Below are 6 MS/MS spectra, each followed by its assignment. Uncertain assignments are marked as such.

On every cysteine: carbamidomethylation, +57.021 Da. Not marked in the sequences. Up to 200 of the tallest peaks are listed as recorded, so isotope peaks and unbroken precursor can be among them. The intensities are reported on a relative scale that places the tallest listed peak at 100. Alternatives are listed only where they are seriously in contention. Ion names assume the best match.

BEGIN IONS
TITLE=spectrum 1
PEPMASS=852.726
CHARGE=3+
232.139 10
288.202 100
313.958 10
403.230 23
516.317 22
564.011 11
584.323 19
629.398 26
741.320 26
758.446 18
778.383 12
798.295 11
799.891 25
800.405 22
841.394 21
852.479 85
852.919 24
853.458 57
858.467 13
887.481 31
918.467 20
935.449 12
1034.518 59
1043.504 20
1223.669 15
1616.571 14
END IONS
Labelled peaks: 288.202 is y2, 403.230 is y3, 516.317 is y4, 629.398 is y5, 758.446 is y6, 887.481 is y7, 1034.518 is y8, 741.320 is b8, 1223.669 is y11-CH4SO, 935.449 is y17-NH3++
Candidate: ASDQGPNAGQNDNGPVM(ox)EEILDLR [90%]

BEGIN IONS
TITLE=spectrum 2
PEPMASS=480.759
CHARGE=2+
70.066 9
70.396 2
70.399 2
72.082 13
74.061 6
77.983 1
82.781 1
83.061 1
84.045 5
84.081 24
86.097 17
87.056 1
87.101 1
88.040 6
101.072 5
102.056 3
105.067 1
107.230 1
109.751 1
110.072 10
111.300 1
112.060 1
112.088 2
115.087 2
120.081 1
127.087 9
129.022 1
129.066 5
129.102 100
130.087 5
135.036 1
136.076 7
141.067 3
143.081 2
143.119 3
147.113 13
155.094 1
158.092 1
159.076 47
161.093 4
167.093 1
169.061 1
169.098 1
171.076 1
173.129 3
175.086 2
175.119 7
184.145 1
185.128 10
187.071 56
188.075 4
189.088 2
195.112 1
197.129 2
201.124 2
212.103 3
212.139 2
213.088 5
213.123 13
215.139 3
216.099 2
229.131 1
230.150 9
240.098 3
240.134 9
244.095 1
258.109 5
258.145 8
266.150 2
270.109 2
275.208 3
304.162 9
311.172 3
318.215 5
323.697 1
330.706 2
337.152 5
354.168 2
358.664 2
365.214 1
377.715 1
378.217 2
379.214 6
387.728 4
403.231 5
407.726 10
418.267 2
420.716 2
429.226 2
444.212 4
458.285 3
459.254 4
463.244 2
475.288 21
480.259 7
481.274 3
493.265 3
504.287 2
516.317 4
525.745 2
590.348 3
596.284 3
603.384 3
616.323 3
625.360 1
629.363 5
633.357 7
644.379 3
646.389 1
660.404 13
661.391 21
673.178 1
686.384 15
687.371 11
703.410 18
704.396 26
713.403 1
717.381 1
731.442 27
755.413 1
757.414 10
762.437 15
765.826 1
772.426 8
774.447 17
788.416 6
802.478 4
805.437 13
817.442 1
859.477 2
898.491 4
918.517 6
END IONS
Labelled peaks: 175.119 is y1, 304.162 is y2, 403.231 is y3, 516.317 is y4, 644.379 is y5, 772.426 is y6, 859.477 is y7, 189.088 is b2, 158.092 is y1-NH3, 755.413 is y6-NH3, 377.715 is y6-H2O++, 171.076 is b2-H2O, 74.061 is a1, 161.093 is a2, 72.082 is imm(V), 84.045 is imm(E-H2O), 86.097 is imm(L/I), 101.072 is imm(Q), 102.056 is imm(E), 112.088 is imm(R-NH3), 87.101 is imm(L/I) M+1
Candidate: TSQQLVER [90%]

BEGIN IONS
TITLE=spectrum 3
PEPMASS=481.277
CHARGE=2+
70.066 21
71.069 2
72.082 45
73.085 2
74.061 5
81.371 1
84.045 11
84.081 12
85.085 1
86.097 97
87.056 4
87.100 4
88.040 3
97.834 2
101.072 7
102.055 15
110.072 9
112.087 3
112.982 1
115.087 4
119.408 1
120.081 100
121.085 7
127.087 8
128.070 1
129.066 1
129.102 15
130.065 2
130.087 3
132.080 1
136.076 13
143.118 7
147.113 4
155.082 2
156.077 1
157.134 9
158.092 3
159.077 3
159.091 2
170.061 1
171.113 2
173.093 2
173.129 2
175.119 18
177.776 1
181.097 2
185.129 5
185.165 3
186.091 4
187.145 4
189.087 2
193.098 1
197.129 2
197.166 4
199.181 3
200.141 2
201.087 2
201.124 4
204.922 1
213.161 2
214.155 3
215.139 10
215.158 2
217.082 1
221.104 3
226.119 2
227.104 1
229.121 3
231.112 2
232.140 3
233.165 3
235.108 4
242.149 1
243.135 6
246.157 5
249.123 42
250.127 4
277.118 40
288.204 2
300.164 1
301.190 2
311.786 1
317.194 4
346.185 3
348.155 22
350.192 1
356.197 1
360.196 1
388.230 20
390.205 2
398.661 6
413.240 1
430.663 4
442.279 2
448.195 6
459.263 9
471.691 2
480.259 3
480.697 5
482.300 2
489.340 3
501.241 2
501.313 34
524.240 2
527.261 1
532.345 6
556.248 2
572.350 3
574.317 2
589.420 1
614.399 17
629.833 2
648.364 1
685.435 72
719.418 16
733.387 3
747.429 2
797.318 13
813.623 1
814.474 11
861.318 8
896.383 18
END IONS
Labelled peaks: 175.119 is y1, 246.157 is y2, 317.194 is y3, 388.230 is y4, 501.313 is y5, 614.399 is y6, 685.435 is y7, 814.474 is y8, 277.118 is b2, 348.155 is b3, 574.317 is b5, 158.092 is y1-NH3, 300.164 is y3-NH3, 249.123 is a2, 157.134 is internal AL-CO, 173.093 is internal EA-CO, 185.129 is internal AL, 201.087 is internal EA, 84.045 is imm(E-H2O), 86.097 is imm(L/I), 102.055 is imm(E), 112.087 is imm(R-NH3), 120.081 is imm(F), 87.100 is imm(L/I) M+1, 121.085 is imm(F) M+1, 250.127 is a2 M+1
Candidate: FEALLAAAR [99%]

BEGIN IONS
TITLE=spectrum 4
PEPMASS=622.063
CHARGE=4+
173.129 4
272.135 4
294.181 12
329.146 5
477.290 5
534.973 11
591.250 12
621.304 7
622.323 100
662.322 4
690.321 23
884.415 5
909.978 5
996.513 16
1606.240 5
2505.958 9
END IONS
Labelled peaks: 996.513 is y8, 272.135 is b2, 591.250 is b5, 690.321 is b6, 662.322 is a6
Candidate: DRDGFVLSDGSGALVLEELEHAR [60%]; something unlisted [40%]

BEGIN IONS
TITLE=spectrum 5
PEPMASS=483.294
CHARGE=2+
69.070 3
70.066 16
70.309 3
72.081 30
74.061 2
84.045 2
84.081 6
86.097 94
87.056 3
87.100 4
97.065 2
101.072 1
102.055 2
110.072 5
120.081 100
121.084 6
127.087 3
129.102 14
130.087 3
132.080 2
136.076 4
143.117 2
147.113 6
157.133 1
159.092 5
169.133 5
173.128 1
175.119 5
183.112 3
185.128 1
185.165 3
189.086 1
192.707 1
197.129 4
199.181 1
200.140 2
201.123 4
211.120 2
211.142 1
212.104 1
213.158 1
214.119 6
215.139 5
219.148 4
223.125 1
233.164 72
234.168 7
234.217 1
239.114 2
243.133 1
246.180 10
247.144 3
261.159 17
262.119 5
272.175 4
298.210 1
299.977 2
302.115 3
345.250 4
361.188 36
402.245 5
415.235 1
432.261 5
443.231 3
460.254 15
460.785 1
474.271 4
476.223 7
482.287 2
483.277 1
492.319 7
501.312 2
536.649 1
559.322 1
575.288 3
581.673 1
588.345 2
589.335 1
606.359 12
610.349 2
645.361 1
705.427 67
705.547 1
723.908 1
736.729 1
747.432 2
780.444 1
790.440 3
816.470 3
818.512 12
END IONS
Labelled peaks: 147.113 is y1, 246.180 is y2, 345.250 is y3, 492.319 is y4, 606.359 is y5, 705.427 is y6, 818.512 is y7, 261.159 is b2, 474.271 is b4, 129.102 is y1-H2O, 130.087 is y1-NH3, 589.335 is y5-NH3, 233.164 is a2, 185.165 is internal IV-CO, 213.158 is internal IV, 214.119 is internal VN, 219.148 is internal FV-CO, 247.144 is internal FV, 262.119 is internal NF, 361.188 is internal VNF, 460.254 is internal VNFV, 72.081 is imm(V), 84.081 is imm(K-NH3), 86.097 is imm(L/I), 87.056 is imm(N), 120.081 is imm(F), 87.100 is imm(L/I) M+1, 121.084 is imm(F) M+1, 234.168 is a2 M+1
Candidate: FIVNFVVK [99%]

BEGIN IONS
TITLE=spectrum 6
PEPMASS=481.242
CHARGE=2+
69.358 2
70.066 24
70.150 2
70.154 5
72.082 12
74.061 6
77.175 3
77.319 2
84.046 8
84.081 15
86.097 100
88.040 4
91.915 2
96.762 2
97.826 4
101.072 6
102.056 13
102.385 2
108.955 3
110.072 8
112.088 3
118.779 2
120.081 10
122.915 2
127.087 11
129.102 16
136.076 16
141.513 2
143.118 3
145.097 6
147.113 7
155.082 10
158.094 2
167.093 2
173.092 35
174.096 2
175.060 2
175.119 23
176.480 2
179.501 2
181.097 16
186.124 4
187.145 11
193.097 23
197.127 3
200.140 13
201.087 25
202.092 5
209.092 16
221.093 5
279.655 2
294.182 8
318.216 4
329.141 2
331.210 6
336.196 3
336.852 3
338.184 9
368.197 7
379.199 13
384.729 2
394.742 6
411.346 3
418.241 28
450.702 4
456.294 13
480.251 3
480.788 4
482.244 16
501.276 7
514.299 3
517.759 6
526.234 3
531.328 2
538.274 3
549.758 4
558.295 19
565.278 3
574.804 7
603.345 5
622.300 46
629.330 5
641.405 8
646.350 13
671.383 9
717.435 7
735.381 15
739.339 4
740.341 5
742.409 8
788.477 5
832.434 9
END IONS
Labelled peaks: 175.119 is y1, 331.210 is y3, 418.241 is y4, 565.278 is y5, 622.300 is y6, 735.381 is y7, 368.197 is y7++, 832.434 is y8, 158.094 is y1-NH3, 501.276 is y5-CH4SO, 671.383 is y7-CH4SO, 336.196 is y7-CH4SO++, 209.092 is b2-H2O, 379.199 is b4-H2O, 526.234 is b5-H2O, 102.056 is a1, 70.066 is imm(P), 72.082 is imm(V), 84.046 is imm(E-H2O), 86.097 is imm(L/I), 112.088 is imm(R-NH3)
Candidate: EPLGM(ox)SGVR [99%]

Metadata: The sample comes from Pseudomonas aeruginosa BWHPSA046. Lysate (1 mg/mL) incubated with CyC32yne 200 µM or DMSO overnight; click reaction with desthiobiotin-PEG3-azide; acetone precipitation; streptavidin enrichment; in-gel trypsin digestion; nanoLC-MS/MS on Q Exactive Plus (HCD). Enzymatic digestion was performed using trypsin. Source instrument: Q Exactive Plus. Fragment peaks have been charge-reduced to 1+ wherever their charge could be determined.